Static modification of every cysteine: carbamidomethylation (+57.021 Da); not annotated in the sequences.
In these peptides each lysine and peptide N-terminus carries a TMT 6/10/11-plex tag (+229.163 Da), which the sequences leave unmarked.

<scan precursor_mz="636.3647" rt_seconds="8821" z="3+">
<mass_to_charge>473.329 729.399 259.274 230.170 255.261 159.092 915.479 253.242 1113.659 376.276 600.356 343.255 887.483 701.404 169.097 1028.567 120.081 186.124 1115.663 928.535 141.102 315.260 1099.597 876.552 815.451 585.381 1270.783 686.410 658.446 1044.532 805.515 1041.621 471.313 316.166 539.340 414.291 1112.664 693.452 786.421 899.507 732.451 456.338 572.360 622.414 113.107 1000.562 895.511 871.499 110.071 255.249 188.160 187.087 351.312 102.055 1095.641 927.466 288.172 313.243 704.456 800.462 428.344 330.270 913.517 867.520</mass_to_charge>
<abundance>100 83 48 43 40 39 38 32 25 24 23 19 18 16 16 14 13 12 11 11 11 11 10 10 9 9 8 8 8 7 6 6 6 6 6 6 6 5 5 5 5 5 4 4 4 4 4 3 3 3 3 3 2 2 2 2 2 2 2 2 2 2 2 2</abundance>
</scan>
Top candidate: RLWDEDAVAFVK (probable, 90%)
Chemical formula: C83[13C]8H141N19[15N]2O23
Precursor error: +0.2 ppm
What each peak is: tag ion at 230.170 | immonium W at 159.092 | y1 at 376.276 | immonium F at 120.081 | b6 at 1044.532 | y4 at 693.452 | y3 at 622.414 | immonium E at 102.055 | b4 at 800.462

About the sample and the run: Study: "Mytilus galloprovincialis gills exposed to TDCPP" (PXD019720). The sample was obtained from Mytilus galloprovincialis. Conditions of this sample: run type: fraction series; material: gills; mixed conditions: control, solvent control (acetone) and TDCPP 10 µg/L at 7 and 28 days; extract: high pH reversed-phase peptide fraction; fraction: fraction 6. Digestion was done with trypsin. MS instrument: LTQ Orbitrap Elite.